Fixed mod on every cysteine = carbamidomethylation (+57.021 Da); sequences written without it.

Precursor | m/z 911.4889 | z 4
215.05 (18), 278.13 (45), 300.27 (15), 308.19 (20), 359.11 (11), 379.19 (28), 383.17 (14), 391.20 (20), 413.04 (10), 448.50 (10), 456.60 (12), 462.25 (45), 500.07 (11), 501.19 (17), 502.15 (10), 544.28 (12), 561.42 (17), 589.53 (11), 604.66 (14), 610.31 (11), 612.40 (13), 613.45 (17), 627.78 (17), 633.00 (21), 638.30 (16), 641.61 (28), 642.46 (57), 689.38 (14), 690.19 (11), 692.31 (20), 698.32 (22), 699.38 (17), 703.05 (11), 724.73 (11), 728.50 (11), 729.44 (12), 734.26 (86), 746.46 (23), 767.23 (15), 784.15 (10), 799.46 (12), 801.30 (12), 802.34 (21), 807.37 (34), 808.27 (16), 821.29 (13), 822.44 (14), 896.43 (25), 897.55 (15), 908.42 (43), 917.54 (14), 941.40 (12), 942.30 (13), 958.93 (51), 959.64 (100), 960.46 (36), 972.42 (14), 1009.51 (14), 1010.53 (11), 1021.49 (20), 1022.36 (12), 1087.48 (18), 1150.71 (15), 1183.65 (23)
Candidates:
#1 ELGMLTRPLGDVIAFLPPLASTAEELSEMVAIMK [99%]
Calculated monoisotopic mass: 3641.9123 Da; Error: +3.9 ppm; Backbone bonds with an ion: 16 of 33; Protein match: L-Lysine--8-amino-7-oxononanoate transaminase (bioK, P53555); Observed mass: 3641.926 Da; Residues the ladder does not order: E1-G3, M4-L5, T6-R7, P8-D11, V12-I13, P17-E25, M33-K34
Marked peaks:
215.05 18 a2
278.13 45 y2
300.27 15 b3
308.19 20 unknown
359.11 11 unknown
379.19 28 unknown
383.17 14 unknown
391.20 20 y3
413.04 10 unknown
448.50 10 unknown
456.60 12 unknown
462.25 45 y4
500.07 11 unknown
501.19 17 unknown
502.15 10 unknown
544.28 12 b5
561.42 17 y5
589.53 11 unknown
604.66 14 unknown
610.31 11 unknown
612.40 13 unknown
613.45 17 unknown
627.78 17 unknown
633.00 21 unknown
638.30 16 unknown
641.61 28 unknown
642.46 57 unknown
689.38 14 unknown
690.19 11 unknown
692.31 20 y6
698.32 22 b13^2
699.38 17 unknown
703.05 11 unknown
724.73 11 unknown
728.50 11 unknown
729.44 12 unknown
734.26 86 b14^2
746.46 23 unknown
767.23 15 unknown
784.15 10 unknown
799.46 12 unknown
801.30 12 b7
802.34 21 unknown
807.37 34 b15^2
808.27 16 unknown
821.29 13 y7
822.44 14 unknown
896.43 25 unknown
897.55 15 unknown
908.42 43 y8
917.54 14 unknown
941.40 12 unknown
942.30 13 unknown
958.93 51 y18^2
959.64 100 unknown
960.46 36 unknown
972.42 14 unknown
1009.51 14 unknown
1010.53 11 unknown
1021.49 20 y9
1022.36 12 y9 M+1
1087.48 18 unknown
1150.71 15 unknown
1183.65 23 b11

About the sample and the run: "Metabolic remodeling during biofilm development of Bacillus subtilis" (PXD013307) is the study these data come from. The sample material stems from Bacillus subtilis subsp. subtilis NCIB 3610 = ATCC 6051 = DSM 10. Conditions of this sample: strain: NCIB 3610; material: pellicle biofilm cells; time: 32 h. Peptides were generated by digestion with trypsin. Fragmentation | HCD. Fragment m/z values are accurate only to about 0.5.